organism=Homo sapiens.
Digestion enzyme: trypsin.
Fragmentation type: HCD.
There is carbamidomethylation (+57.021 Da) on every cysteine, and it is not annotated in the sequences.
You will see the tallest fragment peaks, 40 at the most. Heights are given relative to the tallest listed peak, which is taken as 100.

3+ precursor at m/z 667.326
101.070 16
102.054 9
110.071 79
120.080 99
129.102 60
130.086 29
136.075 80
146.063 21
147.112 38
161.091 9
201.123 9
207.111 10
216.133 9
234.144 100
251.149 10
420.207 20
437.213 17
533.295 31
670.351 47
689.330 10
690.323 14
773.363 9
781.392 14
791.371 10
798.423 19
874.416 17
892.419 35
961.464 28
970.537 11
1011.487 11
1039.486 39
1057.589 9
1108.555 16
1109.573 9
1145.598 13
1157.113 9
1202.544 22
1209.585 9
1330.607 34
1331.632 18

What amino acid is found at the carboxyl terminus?
K = lysine.

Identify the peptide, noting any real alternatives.
[+43.0058]-ANSRFATTFYQHLADSK (very high)

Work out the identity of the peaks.
101.07: imm(Q), 110.07: imm(H), 120.08: imm(F), 129.10: y1-18, 130.09: y1-17, 136.08: imm(Y), 147.11: y1, 216.13: y2-18, 234.14: y2, 251.15: internal-HL, 420.21: y4, 437.21: internal-HLAD, 533.30: y5, 670.35: y6, 690.32: b6, 773.36: b7-18, 781.39: y7-17, 791.37: b7, 798.42: y7, 874.42: b8-18, 892.42: b8, 961.46: y8, 1039.49: b9, 1108.56: y9, 1202.54: b10, 1209.59: y10, 1330.61: b11

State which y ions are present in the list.
y1, y2, y4, y5, y6, y7, y8, y9 and y10.

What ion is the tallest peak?
Peak m/z 234.144 -> y2: the last 2 residues (SK), charge 1+.

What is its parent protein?
Antithrombin-III (SERPINC1, P01008), residues 86 to 102.